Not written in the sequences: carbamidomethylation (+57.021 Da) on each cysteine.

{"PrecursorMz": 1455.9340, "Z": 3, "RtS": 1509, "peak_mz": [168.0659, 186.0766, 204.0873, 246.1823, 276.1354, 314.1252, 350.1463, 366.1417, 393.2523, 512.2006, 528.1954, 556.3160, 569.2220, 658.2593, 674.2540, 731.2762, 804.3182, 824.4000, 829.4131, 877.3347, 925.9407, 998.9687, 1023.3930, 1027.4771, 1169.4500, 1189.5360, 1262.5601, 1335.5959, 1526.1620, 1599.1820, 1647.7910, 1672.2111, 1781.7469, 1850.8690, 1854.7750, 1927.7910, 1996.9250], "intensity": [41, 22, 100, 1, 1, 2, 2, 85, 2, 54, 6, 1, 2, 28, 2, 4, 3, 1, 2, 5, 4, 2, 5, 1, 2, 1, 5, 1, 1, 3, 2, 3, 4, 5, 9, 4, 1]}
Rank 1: LAFQNMNGSEYFVK plus an N-glycan near 2718 Da; its composition is open
Confidence in the match: strong, 90%
Ion assignments: 168.0659 [HexNAc-2H2O oxonium], 186.0766 [HexNAc-H2O oxonium], 204.0873 [HexNAc oxonium], 246.1823 [y2], 276.1354 [internal FQ], 366.1417 [HexHexNAc oxonium], 393.2523 [y3], 528.1954 [Hex2HexNAc oxonium], 556.3160 [y4], 824.4000 [Y0 2+], 829.4131 [y7], 925.9407 [Y1 2+], 1027.4771 [Y2 2+], 1189.5360 [Y4 2+], 1647.7910 [Y0], 1850.8690 [Y1]

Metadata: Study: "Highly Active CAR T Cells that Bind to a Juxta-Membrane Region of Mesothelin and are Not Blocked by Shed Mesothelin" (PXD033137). Organism: Homo sapiens. The study maps the protease cleavage sites that release shed mesothelin (MSLN) from cells, to support an antibody and CAR T cells that bind the juxta-membrane region. Shed MSLN was immunoaffinity-purified from patient ascites, fractionated and trypsin-digested to identify its C-terminal ends by LC-MS. Recorded for this sample: extract: anti-MSLN affinity-purified shed MSLN, trypsin digest; fraction: fraction 3. Enzymatic digestion was performed using trypsin. Mass spectrometer: Orbitrap Fusion.